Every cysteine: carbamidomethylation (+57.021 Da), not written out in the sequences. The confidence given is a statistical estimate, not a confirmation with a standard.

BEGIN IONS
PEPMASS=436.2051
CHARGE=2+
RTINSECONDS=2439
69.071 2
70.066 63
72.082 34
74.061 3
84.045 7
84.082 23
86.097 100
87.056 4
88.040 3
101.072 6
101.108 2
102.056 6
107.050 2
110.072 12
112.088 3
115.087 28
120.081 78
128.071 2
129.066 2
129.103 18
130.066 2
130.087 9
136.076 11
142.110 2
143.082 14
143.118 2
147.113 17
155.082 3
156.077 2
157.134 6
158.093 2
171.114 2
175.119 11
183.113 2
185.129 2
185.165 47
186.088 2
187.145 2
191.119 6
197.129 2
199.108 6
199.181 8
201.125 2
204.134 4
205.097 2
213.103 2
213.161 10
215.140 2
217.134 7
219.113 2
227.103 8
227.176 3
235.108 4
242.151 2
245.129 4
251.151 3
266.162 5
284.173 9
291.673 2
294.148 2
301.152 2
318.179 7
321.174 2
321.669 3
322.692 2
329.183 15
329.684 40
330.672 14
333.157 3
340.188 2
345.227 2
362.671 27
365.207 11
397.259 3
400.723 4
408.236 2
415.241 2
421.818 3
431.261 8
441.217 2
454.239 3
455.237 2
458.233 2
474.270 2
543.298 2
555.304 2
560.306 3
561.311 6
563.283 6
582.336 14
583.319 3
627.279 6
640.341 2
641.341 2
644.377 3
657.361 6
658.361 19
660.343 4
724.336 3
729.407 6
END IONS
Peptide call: FPGEFM[Oxidation]K, 99%
Modifications: oxidation on M6
Explained intensity: 33%
Species: Homo sapiens
Precursor neutral mass: 870.396 Da
Ions assigned: immonium P at 70.066 | immonium E-H2O at 84.045 | immonium K-NH3 at 84.082 | immonium K at 101.108 | immonium E at 102.056 | immonium F at 120.081 | y(1)-H2O at 129.103 | y(1)-NH3 at 130.087 | y(1) at 147.113 | a(2) at 217.134 | b(2) at 245.129 | y(2) at 294.148 | y(6)-CH4SO++ at 330.672 | y(6)++ at 362.671 | y(3) at 441.217 | y(5)-CH4SO at 563.283 | y(5) at 627.279 | y(6) at 724.336

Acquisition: Origin (species): Homo sapiens. Experimental condition: time: 7 h; method: label-free. The peptides come from proteins digested with trypsin. Fragmentation mode: HCD.